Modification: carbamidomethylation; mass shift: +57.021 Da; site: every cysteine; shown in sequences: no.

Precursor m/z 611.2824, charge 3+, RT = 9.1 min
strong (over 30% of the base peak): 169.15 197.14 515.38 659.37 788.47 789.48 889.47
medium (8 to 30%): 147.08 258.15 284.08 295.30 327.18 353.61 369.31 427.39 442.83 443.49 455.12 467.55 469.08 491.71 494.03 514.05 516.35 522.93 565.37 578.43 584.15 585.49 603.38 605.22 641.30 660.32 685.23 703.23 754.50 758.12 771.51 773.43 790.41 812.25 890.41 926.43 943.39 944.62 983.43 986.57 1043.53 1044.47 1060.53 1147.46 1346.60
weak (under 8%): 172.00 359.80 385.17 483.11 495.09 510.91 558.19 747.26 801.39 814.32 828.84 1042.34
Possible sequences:
1. PVSGQDTSGNTEGSPAAEK - 99%
Modified residues: none
Monoisotopic mass: 1830.8232 Da
Error: +1.2 ppm
Bond coverage: 10 of 18
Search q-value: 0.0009
Order taken from the database: P1-V2, G4-D6, G9-N10, G13-S14, P15-E18
Assignments: y1 147.08, a2 169.15, b2 197.14, y2-H2O or y5++ 258.15, b3 284.08, y5 515.38, y5 iso1 516.35, b11++ 522.93, y12-H2O++ 565.37, b12-H2O++ 578.43, b6 584.15, y7-H2O 641.30, y7 659.37, y7 iso1 660.32, b7 685.23, y8 788.47, a9 801.39, y9 889.47, y9 iso1 890.41, b10-NH3 926.43, b10 943.39, b11 1044.47, y11 1060.53, y12 1147.46, y14-NH3 1346.60

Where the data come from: Taxon: Homo sapiens. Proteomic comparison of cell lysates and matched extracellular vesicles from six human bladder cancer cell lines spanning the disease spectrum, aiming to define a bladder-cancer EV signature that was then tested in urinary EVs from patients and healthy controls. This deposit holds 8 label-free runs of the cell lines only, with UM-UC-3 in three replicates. Cleaved with trypsin. Instrument used: Orbitrap Eclipse. Fragmentation used: HCD. MS2 resolution: low (0.5 m/z tolerance).